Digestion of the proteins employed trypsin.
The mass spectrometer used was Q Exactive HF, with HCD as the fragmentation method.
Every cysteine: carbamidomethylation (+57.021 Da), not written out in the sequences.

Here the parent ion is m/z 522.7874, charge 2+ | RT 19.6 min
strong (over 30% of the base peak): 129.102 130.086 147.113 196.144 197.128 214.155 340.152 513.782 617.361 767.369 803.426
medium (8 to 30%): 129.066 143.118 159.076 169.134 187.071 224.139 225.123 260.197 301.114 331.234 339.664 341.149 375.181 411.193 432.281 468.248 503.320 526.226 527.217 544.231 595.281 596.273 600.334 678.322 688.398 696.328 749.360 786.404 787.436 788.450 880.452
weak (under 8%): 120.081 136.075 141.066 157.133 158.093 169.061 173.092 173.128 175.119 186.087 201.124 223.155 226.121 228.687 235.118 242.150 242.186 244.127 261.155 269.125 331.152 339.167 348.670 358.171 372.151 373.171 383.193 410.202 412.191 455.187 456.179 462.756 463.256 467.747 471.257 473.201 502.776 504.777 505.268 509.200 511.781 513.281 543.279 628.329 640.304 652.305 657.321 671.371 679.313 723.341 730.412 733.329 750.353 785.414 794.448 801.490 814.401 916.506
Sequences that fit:
  QIDANATAIK, near certain, 99%
Mods: none; Elemental formula: C44H77N13O16; Precursor error: -0.8 ppm; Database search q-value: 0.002; Observed mass: 1043.560 Da; Order taken from the database: none
Ion assignments:
m/z 129.102: y1-H2O
m/z 130.086: y1-NH3
m/z 147.113: y1
m/z 158.093: int. AN-CO
m/z 159.076: int. DA-CO
m/z 173.092: int. AT
m/z 186.087: int. AN
m/z 187.071: int. DA
m/z 214.155: a2
m/z 224.139: b2-H2O
m/z 225.123: b2-NH3
m/z 226.121: int. ATA-H2O
m/z 242.150: b2
m/z 242.186: y2-H2O
m/z 244.127: int. ATA
m/z 260.197: y2
m/z 301.114: int. DAN
m/z 331.234: y3
m/z 339.167: b3-H2O
m/z 340.152: b3-NH3
m/z 358.171: int. ANAT
m/z 372.151: int. DANA
m/z 410.202: b4-H2O
m/z 432.281: y4
m/z 503.320: y5
m/z 513.782: parent-H2O(2+)
m/z 595.281: b6-H2O
m/z 596.273: b6-NH3
m/z 600.334: y6-NH3
m/z 617.361: y6
m/z 671.371: y7-NH3
m/z 688.398: y7
m/z 696.328: b7-H2O
m/z 767.369: b8-H2O
m/z 785.414: y8-H2O
m/z 786.404: y8-NH3
m/z 803.426: y8
m/z 880.452: b9-H2O
m/z 916.506: y9